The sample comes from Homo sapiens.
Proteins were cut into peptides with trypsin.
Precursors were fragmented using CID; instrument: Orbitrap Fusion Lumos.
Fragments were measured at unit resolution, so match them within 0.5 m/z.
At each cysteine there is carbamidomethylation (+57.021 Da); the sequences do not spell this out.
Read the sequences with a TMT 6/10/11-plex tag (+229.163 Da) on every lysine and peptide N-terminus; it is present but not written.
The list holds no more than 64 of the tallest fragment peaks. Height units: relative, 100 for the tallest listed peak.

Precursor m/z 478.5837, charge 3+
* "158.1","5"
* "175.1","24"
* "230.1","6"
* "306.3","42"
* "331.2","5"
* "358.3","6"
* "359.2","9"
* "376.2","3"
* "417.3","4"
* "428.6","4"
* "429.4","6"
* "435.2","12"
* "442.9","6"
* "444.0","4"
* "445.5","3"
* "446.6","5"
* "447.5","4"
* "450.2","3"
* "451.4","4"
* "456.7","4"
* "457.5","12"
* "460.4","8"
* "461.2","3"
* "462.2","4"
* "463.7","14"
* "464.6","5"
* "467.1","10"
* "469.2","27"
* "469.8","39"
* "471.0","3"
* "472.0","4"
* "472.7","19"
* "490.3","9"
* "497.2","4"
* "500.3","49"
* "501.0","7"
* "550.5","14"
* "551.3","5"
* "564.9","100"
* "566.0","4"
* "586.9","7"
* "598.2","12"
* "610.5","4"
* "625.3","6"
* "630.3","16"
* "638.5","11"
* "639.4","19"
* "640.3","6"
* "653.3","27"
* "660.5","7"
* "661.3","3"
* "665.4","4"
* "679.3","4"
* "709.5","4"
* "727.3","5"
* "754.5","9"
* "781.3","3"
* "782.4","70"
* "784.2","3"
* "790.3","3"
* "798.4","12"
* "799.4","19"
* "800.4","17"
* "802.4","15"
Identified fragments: 175.1 (y1), 306.3 (y2), 358.3 (b1), 435.2 (y3), 442.9 (b5++), 472.7 (precursor-H2O+++), 500.3 (b6++), 564.9 (b7++), 630.3 (b8++), 679.3 (y5)
Candidate: QRLQEDEMR 0.99
Modifications: only the fixed ones
Calculated monoisotopic mass: 1432.7296 Da
Precursor mass error: -0.2 ppm
Intensity explained: 36%
Backbone bonds with an ion: 6 of 8
Taxon: Homo sapiens
Precursor neutral mass: 1432.729 Da